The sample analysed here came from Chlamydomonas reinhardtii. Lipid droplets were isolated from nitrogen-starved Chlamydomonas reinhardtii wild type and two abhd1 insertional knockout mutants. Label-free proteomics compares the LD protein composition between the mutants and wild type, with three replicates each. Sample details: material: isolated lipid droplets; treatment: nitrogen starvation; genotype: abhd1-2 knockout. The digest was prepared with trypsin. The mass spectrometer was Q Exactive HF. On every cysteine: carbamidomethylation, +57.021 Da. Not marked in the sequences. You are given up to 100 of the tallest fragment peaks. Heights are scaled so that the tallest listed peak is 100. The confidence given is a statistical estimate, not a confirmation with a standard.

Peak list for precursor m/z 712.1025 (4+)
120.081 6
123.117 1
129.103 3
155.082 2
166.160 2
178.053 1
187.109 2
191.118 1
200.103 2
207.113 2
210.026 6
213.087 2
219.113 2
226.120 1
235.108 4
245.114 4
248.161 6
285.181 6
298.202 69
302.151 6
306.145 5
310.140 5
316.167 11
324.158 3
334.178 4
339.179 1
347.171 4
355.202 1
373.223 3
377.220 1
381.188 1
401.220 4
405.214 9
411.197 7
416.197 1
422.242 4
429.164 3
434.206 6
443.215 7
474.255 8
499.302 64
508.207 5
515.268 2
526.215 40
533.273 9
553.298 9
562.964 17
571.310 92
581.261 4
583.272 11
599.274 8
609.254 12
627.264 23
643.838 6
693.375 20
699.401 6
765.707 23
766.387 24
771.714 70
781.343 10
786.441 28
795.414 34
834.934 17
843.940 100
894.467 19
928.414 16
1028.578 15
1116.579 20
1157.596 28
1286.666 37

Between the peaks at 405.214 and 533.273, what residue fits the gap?
That is a gap of 128.059, so it matches glutamine (Q) (residue mass 128.059).

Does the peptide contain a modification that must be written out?
No modifications to list.

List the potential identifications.
VSFAQPPDTDTPGFVEENKSKPPETK, very strong, 99%

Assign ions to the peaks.
248.161 is y2 | 474.255 is y4 | 571.310 is y5 | 699.401 is y6 | 786.441 is y7 | 1028.578 is y9 | 1286.666 is y11 | 643.838 is y11++ | 693.375 is y12++ | 795.414 is y14++ | 843.940 is y15++ | 562.964 is y15+++ | 894.467 is y16++ | 771.714 is y21+++ | 187.109 is b2 | 334.178 is b3 | 405.214 is b4 | 533.273 is b5 | 129.103 is y1-H2O | 553.298 is y5-H2O | 834.934 is y15-H2O++ | 316.167 is b3-H2O | 515.268 is b5-H2O | 377.220 is a4 | 155.082 is PG internal | 191.118 is FA-CO internal | 200.103 is AQ internal | 207.113 is SF-CO internal | 213.087 is PD internal | 219.113 is FA internal | 226.120 is QP internal | 235.108 is SF internal | 302.151 is PGF internal | 306.145 is SFA internal | 310.140 is PPD internal | 324.158 is PPE internal | 347.171 is FAQ internal | 401.220 is PGFV internal | 429.164 is PDTD internal | 434.206 is SFAQ internal | 526.215 is PPDTD internal | 627.264 is PPDTDT internal | 120.081 is Imm-F

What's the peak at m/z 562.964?
Peak m/z 562.964 -> y15+++: the last 15 residues (PGFVEENKSKPPETK), charge 3+.

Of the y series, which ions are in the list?
y2, y4, y5, y6, y7, y9, y11, y12, y14, y15, y16 and y21.

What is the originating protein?
3-dehydrosphinganine reductase (CHLRE_17g702750v5, A0A2K3CP34), residues 190 to 215.